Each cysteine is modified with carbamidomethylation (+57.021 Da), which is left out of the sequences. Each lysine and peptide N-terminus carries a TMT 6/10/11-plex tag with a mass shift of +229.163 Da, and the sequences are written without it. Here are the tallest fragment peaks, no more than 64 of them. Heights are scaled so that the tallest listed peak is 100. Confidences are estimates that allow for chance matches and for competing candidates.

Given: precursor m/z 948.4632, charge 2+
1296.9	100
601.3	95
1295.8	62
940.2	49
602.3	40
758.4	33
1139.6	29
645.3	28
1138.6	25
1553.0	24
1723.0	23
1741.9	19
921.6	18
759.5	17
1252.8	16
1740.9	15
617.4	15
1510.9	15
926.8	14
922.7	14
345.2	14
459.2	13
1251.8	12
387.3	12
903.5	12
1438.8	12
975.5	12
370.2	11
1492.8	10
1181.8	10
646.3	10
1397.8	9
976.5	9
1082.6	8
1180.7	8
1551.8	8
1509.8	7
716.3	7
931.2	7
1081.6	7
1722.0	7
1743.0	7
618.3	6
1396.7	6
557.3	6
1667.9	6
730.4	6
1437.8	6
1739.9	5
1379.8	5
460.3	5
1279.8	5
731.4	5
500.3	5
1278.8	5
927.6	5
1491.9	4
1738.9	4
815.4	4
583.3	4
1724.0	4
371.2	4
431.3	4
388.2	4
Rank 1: DNWIYCVDTLPDR (confidence 99%)
Precursor error: +1.7 ppm | Matched intensity: 56% | Bonds covered: 11 of 12 | Precursor neutral mass: 1894.912 Da | Residues whose order the peaks leave open: P11-D12
Labelled peaks: 345.2 b1; 370.2 y3-17; 371.2 y3-17 iso1; 387.3 y3; 388.2 y3 iso1; 431.3 a2; 459.2 b2; 460.3 b2 iso1; 500.3 y4; 583.3 y5-18; 601.3 y5; 602.3 y5 iso1; 617.4 a3; 645.3 b3; 646.3 b3 iso1; 716.3 y6; 730.4 a4; 758.4 b4; 759.5 b4 iso1; 815.4 y7; 903.5 b5-18; 921.6 b5; 975.5 y8; 1081.6 b6; 1138.6 y9; 1180.7 b7; 1251.8 y10; 1278.8 b8-17; 1295.8 b8; 1379.8 b9-17; 1396.7 b9; 1437.8 y11; 1491.9 b10-18; 1492.8 b10-17; 1509.8 b10; 1551.8 y12; 1722.0 b12

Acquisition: Source organism: Paratrimastix pyriformis. The sample: material: cells; tmt channels: differential centrifugation subcellular fractions (LOPIT). The digestion used trypsin. Recorded with CID fragmentation (instrument: Orbitrap Fusion). Expect fragment mass errors of up to 0.5 m/z.